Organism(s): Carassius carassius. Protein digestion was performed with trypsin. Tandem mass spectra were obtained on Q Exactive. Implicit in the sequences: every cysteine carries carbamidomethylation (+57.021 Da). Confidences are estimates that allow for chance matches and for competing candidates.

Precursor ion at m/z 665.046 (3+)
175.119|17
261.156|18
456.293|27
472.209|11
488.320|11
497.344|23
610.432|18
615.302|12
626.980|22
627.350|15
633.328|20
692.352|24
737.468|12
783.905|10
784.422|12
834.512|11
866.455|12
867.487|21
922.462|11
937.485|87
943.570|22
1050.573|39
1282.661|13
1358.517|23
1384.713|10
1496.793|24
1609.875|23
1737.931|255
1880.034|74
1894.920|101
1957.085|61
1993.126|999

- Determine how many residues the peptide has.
  Residue count: 19.

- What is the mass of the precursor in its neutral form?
  M = (m/z − 1.00728) × 3 = 1992.116 Da.

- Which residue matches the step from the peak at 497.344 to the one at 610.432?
  The observed gap, 113.088, agrees with the residue mass of leucine or isoleucine (L/I), 113.084.

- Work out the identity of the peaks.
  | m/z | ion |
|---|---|
| 261.156 | y3 |
| 866.455 | y8 |
| 937.485 | y9 |
| 1050.573 | y10 |
| 1282.661 | y12 |
| 692.352 | y13^2 |
| 1496.793 | y14 |
| 1609.875 | y15 |
| 1737.931 | y17 |
| 1880.034 | y18 |
| 627.350 | y18^3 |
| 497.344 | b5 |
| 610.432 | b6 |
| 943.570 | b9 |
| 633.328 | y12-NH3^2 |
| 1993.126 | p |

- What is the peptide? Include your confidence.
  {"LK(+14.02)GAILTTMLATRNFSGGK": "85%"}